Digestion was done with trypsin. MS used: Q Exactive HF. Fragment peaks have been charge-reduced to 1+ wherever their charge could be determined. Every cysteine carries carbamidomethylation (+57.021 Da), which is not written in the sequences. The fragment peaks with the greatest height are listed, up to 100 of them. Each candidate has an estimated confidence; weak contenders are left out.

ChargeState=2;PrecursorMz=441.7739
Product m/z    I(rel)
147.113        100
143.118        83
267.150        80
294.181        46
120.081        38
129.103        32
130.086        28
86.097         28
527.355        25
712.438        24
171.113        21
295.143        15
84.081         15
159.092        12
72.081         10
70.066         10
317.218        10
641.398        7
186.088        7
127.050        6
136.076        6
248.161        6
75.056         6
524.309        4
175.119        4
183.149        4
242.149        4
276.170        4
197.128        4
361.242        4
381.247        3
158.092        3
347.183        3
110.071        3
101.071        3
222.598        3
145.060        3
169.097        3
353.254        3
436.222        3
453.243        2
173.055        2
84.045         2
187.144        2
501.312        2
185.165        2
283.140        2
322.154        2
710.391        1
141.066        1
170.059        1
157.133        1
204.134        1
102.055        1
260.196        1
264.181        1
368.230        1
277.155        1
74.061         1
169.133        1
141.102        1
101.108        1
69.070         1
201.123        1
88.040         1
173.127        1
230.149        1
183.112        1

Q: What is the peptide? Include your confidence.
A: GIANPIGIK (99%)

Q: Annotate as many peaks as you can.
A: imm P 70.066, imm K-NH3 84.081, imm L/I 86.097, imm K 101.108, y1-H2O 129.103, y1-NH3 130.086, a2 143.118, y1 147.113, internal AN-CO 158.092, b2 171.113, internal AN 186.088, b3 242.149, y2 260.196, y5++ 264.181, internal ANP 283.140, y3 317.218, internal PIGI 381.247, b5-NH3 436.222, b5 453.243, y5 527.355, y6 641.398, y7 712.438

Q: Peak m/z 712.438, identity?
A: That peak, m/z 712.438, is y7: the last 7 residues (ANPIGIK), charge 1+.

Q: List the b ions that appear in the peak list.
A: b2, b3 and b5.

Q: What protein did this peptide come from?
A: Phospho-2-dehydro-3-deoxyheptonate aldolase (BJF96_g862, A0AA45AQY7), residues 296 to 304; it is shared, with other genes numbering 1.